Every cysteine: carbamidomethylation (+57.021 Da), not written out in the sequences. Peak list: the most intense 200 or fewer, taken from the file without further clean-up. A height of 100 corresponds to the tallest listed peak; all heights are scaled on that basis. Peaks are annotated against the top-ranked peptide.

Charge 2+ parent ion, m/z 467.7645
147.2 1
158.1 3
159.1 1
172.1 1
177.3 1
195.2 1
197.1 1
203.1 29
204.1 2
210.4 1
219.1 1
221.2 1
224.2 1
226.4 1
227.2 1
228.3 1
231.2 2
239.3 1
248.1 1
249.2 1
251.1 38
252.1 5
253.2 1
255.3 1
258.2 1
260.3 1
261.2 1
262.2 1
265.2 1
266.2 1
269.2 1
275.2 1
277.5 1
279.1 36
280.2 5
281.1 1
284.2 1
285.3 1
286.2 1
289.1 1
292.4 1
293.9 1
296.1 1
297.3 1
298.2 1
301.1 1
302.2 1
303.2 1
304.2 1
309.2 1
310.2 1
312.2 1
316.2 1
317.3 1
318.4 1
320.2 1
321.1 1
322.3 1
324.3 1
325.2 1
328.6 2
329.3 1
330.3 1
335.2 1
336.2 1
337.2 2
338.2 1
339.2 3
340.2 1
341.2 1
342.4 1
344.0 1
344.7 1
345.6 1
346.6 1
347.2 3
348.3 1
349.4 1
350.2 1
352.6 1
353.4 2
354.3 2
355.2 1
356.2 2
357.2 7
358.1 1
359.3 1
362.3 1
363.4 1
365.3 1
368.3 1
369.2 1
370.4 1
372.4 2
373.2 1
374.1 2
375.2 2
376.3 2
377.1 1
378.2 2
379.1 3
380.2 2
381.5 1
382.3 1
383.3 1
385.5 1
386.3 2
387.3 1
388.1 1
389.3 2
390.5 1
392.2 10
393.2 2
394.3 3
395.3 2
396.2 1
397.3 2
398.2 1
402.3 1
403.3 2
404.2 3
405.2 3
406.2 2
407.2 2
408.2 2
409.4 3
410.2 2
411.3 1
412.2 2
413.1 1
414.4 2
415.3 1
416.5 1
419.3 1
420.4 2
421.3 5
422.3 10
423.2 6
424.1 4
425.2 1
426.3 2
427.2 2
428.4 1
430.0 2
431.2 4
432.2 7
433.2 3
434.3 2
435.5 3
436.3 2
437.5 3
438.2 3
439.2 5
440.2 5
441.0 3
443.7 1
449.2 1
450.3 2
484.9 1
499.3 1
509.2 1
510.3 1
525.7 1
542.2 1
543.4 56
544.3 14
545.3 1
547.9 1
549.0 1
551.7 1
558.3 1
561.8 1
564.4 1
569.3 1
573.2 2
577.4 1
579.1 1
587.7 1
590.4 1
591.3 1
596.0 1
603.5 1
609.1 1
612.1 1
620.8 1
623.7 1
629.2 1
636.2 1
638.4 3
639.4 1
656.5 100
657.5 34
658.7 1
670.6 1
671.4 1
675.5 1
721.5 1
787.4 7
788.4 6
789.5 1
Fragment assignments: 543.4 y4+ | 656.5 y5+ | 787.4 y6+ | 279.1 b2+ | 392.2 b3+ | 788.4 b6+ | 638.4 y5-H2O+ | 251.1 a2+ | 393.2 b3+ isotope | 544.3 y4+ isotope | 639.4 y5-H2O+ isotope | 657.5 y5+ isotope | 789.5 b6+ isotope
Assignment: FMLPWLK 90%
Formula: C48H71N9O8S
Calculated mass: 933.5146 Da
Residues the ladder does not order: P4-L6

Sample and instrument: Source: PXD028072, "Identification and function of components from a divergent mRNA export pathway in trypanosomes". Sample from Trypanosoma cruzi Dm28c. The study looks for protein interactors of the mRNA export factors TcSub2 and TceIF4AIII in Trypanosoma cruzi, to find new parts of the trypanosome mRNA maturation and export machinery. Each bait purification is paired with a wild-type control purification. Recorded for this sample: strain: Dm28c; genotype: wild type. Protein cleavage by trypsin. The instrument used was LTQ Orbitrap XL ETD. The fragment scans are low resolution (about ±0.5 m/z).